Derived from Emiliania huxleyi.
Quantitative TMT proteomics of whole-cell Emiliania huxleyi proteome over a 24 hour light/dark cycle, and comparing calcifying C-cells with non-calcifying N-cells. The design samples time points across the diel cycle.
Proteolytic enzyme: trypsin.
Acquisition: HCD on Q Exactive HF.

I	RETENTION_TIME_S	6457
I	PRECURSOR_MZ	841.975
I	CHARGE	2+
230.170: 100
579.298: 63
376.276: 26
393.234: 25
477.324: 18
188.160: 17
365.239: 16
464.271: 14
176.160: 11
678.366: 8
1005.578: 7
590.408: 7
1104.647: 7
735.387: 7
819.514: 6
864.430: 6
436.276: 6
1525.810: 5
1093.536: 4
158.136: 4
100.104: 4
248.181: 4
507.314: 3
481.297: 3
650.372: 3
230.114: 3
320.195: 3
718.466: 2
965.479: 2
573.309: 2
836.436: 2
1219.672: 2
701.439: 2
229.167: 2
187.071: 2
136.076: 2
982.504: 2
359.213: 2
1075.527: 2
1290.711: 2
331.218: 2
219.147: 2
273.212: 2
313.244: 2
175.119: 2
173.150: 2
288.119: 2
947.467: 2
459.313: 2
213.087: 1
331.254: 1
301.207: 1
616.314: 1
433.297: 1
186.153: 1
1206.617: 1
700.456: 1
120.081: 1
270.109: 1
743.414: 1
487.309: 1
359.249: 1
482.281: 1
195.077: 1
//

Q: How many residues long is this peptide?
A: Residue count: 11.

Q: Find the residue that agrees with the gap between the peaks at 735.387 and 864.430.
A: The gap comes to 129.043. The residue that fits is glutamate (E), residue mass 129.043.

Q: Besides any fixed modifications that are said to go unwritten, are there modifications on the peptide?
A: Yes, report a TMT 6/10/11-plex tag on the N-terminus and a TMT 6/10/11-plex tag on K11.

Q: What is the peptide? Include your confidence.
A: (tmt)-YADVGETQLTK(tmt) (very strong)

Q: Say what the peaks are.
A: immonium Y = 136.076, AD internal = 187.071, TQ internal = 230.114, tag ion = 230.170, GET-H2O internal = 270.109, GET internal = 288.119, y1-NH3 = 359.249, a1 = 365.239, y1 = 376.276, b1 = 393.234, a2 = 436.276, y2-H2O = 459.313, b2 = 464.271, y2 = 477.324, b3 = 579.298, y3 = 590.408, a4 = 650.372, b4 = 678.366, y4-H2O = 700.456, y4-NH3 = 701.439, y4 = 718.466, b5 = 735.387, y5 = 819.514, a6 = 836.436, b6 = 864.430, b7-H2O = 947.467, b7 = 965.479, y7 = 1005.578, b8-H2O = 1075.527, b8 = 1093.536, y8 = 1104.647, b9 = 1206.617, y9 = 1219.672, y10 = 1290.711